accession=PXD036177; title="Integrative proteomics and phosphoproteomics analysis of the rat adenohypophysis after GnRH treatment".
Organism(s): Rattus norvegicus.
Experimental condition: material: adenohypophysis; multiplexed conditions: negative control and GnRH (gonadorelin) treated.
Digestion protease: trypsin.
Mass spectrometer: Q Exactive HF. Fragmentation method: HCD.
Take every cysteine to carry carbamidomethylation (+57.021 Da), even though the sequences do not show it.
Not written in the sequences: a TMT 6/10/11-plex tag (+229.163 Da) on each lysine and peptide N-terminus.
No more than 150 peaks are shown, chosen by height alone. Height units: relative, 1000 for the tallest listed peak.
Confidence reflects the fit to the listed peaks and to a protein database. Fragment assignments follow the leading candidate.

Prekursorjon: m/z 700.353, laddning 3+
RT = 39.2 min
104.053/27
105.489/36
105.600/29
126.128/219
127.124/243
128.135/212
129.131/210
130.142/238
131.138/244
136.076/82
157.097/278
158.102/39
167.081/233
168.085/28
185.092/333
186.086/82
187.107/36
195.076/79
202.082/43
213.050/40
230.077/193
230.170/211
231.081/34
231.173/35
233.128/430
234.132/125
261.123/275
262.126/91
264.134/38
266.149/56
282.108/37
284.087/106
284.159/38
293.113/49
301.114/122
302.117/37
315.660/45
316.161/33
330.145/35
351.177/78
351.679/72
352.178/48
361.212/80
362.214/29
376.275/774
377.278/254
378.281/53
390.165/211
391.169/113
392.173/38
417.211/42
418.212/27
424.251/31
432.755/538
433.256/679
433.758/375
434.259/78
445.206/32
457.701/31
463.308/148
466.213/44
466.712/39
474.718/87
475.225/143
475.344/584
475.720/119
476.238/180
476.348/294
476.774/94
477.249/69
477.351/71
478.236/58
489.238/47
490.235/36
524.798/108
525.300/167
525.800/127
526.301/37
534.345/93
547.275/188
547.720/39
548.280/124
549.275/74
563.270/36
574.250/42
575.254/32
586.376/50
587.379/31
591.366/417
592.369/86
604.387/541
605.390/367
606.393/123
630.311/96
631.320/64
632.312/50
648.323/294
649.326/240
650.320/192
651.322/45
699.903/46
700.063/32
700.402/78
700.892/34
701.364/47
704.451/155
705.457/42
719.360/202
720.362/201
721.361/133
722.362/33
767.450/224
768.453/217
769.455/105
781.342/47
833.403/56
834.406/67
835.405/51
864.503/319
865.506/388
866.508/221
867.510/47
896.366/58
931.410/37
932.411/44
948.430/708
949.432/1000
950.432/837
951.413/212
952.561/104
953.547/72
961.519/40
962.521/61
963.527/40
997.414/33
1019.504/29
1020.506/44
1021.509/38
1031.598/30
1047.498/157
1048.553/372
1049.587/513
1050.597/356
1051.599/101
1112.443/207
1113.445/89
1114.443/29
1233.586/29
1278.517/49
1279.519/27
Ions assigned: 376.275 [y1 +K], 463.308 [y2 +S], 534.345 [y3 +A], 591.366 [y4 +G], 704.451 [y5 +L], 361.212 [b1 +M], 563.270 [b3 +SD], 781.342 [b5 +SM], 896.366 [b6 +D], 997.414 [b7 +T], 1112.443 [b8 +D], 1278.517 [b10-H2O], 104.053 [imm. M], 230.170 [cleaved tag], 126.128 [tag reporter], 127.124 [tag reporter], 128.135 [tag reporter], 129.131 [tag reporter], 130.142 [tag reporter], 131.138 [tag reporter], 231.173 [cleaved tag 13C], 362.214 [b1 13C], 377.278 [y1 13C], 378.281 [y1 13C2], 592.369 [y4 13C], 705.457 [y5 13C], 1113.445 [b8 13C], 1114.443 [b8 13C2], 1279.519 [b10-H2O 13C]
Likeliest peptide: MSDSMDTDPSVLGASK
Match confidence: highly likely
Formula: C81[13C]8H149N19[15N]2O32S2 | Calculated monoisotopic mass: 2098.0328 Da | Explained intensity: 20% | Backbone bonds with an ion: 11 of 15 | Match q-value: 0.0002 | Source protein: Ras-related protein Rab-3B (Rab3b, Q63941) | Protein's organism: Rattus norvegicus | Measured neutral mass: 2098.037 Da
Probable co-eluting peptide: MDATANDVPSPYEVK/3 at m/z 699.03, with 475.344 [y2], 476.238 [b2], 547.275 [b3], 604.387 [y3], 648.323 [b4], 719.360 [b5], 767.450 [y4], 833.403 [b6], 864.503 [y5], 948.430 [b7], 1047.498 [b8]